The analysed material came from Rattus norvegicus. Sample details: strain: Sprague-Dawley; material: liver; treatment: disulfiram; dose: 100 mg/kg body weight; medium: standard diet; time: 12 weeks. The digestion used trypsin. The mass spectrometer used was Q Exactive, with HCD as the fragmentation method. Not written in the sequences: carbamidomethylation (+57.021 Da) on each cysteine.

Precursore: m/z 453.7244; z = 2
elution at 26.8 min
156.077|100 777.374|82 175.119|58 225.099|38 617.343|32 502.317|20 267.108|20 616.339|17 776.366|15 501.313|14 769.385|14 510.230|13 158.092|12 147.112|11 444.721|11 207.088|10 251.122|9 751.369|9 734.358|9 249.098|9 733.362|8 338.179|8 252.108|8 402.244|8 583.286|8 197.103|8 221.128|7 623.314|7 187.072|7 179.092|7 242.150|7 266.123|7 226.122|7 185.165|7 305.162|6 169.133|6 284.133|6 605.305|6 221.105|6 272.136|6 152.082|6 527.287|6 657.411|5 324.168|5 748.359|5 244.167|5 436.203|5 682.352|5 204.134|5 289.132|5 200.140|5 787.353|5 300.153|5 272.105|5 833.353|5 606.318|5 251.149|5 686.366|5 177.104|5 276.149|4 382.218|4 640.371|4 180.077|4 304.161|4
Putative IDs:
1) HSVGELQH [secure, 99%]
Modifications: none; Formula: C38H59N13O13; Bonds covered: 6 of 7; From protein: Carnitine O-palmitoyltransferase 2, mitochondrial (Cpt2, P18886); Species: Rattus norvegicus; Observed mass: 905.434 Da; Order not shown by the fragments: G4-E5
Peaks accounted for: y_1 (156.077) | a_2 (197.103) | b_2-H2O (207.088) | b_2 (225.099) | y_2-H2O (266.123) | y_2-NH3 (267.108) | y_2 (284.133) | int. GEL (300.153) | b_3 (324.168) | parent-H2O(2+) (444.721) | b_5 (510.230) | y_5 (583.286) | b_6-H2O (605.305) | b_6 (623.314) | y_6 (682.352) | b_7-H2O (733.362) | b_7-NH3 (734.358) | b_7 (751.369) | y_7 (769.385)